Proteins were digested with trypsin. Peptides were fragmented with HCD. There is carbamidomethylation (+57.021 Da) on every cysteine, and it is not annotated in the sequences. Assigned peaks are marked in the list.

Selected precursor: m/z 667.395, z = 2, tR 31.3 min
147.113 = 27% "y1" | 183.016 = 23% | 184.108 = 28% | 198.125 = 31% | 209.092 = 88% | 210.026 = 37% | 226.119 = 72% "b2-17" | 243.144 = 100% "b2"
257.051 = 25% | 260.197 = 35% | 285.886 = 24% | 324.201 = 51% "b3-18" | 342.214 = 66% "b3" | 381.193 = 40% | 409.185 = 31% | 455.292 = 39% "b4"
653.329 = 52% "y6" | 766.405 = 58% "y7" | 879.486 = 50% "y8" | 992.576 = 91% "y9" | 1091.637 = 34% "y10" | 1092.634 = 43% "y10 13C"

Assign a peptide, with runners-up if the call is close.
NKVLIIFNSASK
P(correct): 99%